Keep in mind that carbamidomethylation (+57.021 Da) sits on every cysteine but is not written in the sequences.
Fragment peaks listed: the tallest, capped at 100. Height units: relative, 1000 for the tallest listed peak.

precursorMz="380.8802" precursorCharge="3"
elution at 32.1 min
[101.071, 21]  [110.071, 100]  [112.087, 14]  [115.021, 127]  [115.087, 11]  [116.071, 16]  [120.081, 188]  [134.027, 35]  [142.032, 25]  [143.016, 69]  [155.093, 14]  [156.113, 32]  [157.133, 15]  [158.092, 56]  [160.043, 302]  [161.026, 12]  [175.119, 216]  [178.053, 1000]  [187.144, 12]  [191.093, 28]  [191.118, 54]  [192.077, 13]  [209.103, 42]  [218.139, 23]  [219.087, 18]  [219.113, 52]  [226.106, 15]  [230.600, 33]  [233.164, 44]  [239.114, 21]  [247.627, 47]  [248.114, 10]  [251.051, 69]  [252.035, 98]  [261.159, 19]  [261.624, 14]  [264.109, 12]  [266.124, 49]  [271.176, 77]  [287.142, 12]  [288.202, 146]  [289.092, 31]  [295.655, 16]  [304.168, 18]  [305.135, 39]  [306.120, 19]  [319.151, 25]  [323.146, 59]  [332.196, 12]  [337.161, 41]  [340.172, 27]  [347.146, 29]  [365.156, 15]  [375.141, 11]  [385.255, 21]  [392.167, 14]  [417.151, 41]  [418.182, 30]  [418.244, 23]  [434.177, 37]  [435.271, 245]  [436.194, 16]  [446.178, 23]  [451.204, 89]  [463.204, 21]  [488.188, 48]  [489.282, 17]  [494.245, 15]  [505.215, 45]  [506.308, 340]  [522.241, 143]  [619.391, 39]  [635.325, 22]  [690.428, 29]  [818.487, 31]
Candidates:
1) NAHQALAFLR, probability 0.99
PTMs: none
Molecular formula: C51H81N17O13
Monoisotopic mass: 1139.6200 Da
Mass error: -1.1 ppm
Share of listed intensity explained: 50%
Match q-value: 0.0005
Order taken from the database: N1-H3
Peak identities: 101.071 is Imm-Q, 110.071 is Imm-H, 112.087 is Imm-R-NH3, 120.081 is Imm-F, 158.092 is a2, 175.119 is y1, 191.118 is int(AF-CO), 209.103 is int(AH), 218.139 is y3 2+, 219.113 is int(AF), 226.106 is b4 2+, 233.164 is int(FL-CO), 261.159 is int(FL), 261.624 is b5 2+, 266.124 is int(HQ), 271.176 is y2-NH3, 288.202 is y2, 305.135 is b3-H2O, 306.120 is b3-NH3, 323.146 is b3, 332.196 is int(LAF), 337.161 is int(AHQ), 418.244 is y3-NH3, 434.177 is b4-NH3, 435.271 is y3, 451.204 is b4, 489.282 is y4-NH3, 494.245 is a5, 505.215 is b5-NH3, 506.308 is y4, 522.241 is b5, 619.391 is y5, 635.325 is b6, 690.428 is y6, 818.487 is y7

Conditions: The analysed material came from Macrostomum lignano. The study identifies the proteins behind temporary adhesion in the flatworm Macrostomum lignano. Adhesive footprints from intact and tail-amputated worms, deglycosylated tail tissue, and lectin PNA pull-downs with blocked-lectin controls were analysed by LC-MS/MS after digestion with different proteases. The sample: strain: DV1; material: adhesive footprints. The sample was digested using trypsin. Setup: Q Exactive, HCD.